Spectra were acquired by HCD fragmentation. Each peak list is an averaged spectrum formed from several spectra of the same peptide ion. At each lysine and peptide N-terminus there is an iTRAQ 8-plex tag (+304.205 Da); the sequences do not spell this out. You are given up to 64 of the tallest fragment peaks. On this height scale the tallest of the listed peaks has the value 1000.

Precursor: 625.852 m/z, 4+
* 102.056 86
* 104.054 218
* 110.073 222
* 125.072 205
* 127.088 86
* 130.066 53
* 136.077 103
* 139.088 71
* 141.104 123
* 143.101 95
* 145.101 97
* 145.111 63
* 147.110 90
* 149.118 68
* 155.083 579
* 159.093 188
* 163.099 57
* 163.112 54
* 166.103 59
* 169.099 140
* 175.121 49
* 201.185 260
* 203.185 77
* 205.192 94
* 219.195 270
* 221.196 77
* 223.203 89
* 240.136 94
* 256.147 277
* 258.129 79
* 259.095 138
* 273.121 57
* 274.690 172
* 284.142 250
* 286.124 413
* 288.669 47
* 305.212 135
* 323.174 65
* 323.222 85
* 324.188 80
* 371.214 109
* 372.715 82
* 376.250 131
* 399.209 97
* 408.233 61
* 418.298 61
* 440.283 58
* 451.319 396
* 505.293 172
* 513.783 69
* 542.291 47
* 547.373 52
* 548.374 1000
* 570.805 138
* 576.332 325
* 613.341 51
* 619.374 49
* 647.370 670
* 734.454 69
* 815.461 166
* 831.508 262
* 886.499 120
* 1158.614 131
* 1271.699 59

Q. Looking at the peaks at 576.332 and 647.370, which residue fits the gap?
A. Difference 71.038, in line with alanine (A) (residue mass 71.037).

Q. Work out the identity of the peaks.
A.
  451.319 y1
  548.374 y2
  274.690 y2 2+
  734.454 y3
  831.508 y4
  376.250 b1
  505.293 b2
  576.332 b3
  647.370 b4
  815.461 b6
  886.499 b7
  1158.614 b11
  1271.699 b12
  619.374 a4
  127.088 internal PG-CO
  141.104 internal AP-CO
  155.083 internal PG
  169.099 internal AP
  240.136 internal AAP
  256.147 internal PW-CO
  273.121 internal TGGG
  284.142 internal PW
  286.124 internal PGM
  399.209 internal IPGM
  102.056 Imm-E
  104.054 Imm-M
  159.093 Imm-W
  305.212 cleaved tag

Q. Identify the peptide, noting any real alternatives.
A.
- AEAAPAATGGGIPGMLPWPK, 0.99

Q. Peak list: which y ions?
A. y1, y2, y3 and y4.

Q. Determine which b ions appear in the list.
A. b1, b2, b3, b4, b6, b7, b11 and b12.

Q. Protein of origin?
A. Dihydrolipoyllysine-residue acetyltransferase component of pyruvate dehydrogenase complex (aceF, P06959), residues 372 to 391.